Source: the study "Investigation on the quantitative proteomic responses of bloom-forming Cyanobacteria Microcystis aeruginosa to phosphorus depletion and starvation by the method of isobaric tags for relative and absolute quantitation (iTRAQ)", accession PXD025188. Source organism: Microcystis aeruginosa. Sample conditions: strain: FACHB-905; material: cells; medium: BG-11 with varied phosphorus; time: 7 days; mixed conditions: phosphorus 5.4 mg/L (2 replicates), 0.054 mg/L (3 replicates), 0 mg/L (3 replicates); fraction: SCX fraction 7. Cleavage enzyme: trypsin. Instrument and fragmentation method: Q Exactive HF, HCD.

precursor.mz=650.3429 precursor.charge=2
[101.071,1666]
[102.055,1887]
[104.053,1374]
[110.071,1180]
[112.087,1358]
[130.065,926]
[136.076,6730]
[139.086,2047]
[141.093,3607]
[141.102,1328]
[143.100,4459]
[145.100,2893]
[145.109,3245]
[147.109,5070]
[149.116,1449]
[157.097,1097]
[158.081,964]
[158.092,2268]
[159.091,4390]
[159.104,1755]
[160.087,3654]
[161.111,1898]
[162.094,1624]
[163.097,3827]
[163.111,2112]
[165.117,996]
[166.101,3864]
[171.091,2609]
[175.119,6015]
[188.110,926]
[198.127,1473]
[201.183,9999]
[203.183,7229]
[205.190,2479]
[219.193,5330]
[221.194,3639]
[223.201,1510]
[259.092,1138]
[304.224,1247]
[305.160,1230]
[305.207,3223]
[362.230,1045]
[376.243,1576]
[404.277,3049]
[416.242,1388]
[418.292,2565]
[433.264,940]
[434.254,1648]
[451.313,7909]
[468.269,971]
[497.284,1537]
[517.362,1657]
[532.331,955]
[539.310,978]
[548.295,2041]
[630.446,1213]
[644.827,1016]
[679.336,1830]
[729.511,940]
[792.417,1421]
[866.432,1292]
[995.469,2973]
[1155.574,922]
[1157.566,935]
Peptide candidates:
1. [iTRAQ8plex]-ENMLWFR (confidence 95%)
PTMs: an iTRAQ 8-plex tag on the N-terminus
Calculated monoisotopic mass: 1298.6748 Da
Mass error: -2.8 ppm
Intensity explained: 17%
Bonds covered: 5 of 6
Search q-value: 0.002
Protein: Aldehyde-alcohol dehydrogenase (MAE_49340, B0JW13)
Position in protein: 448-454
Species: Microcystis aeruginosa
Neutral mass: 1298.671 Da
Stretches of unproven order: W5-F6
Fragment annotation:
[101.071,1666] <?>
[102.055,1887] <immonium E>
[104.053,1374] <immonium M>
[110.071,1180] <?>
[112.087,1358] <immonium R-NH3>
[130.065,926] <?>
[136.076,6730] <?>
[139.086,2047] <?>
[141.093,3607] <?>
[141.102,1328] <?>
[143.100,4459] <?>
[145.100,2893] <?>
[145.109,3245] <?>
[147.109,5070] <?>
[149.116,1449] <?>
[157.097,1097] <?>
[158.081,964] <?>
[158.092,2268] <y1-NH3>
[159.091,4390] <immonium W>
[159.104,1755] <?>
[160.087,3654] <?>
[161.111,1898] <?>
[162.094,1624] <?>
[163.097,3827] <?>
[163.111,2112] <?>
[165.117,996] <?>
[166.101,3864] <?>
[171.091,2609] <?>
[175.119,6015] <y1>
[188.110,926] <?>
[198.127,1473] <?>
[201.183,9999] <?>
[203.183,7229] <?>
[205.190,2479] <?>
[219.193,5330] <?>
[221.194,3639] <?>
[223.201,1510] <?>
[259.092,1138] <?>
[304.224,1247] <?>
[305.160,1230] <y2-NH3>
[305.207,3223] <?>
[362.230,1045] <?>
[376.243,1576] <?>
[404.277,3049] <?>
[416.242,1388] <?>
[418.292,2565] <?>
[433.264,940] <?>
[434.254,1648] <b1>
[451.313,7909] <?>
[468.269,971] <?>
[497.284,1537] <?>
[517.362,1657] <?>
[532.331,955] <?>
[539.310,978] <?>
[548.295,2041] <b2>
[630.446,1213] <?>
[644.827,1016] <?>
[679.336,1830] <b3>
[729.511,940] <?>
[792.417,1421] <b4>
[866.432,1292] <y6>
[995.469,2973] <?>
[1155.574,922] <?>
[1157.566,935] <?>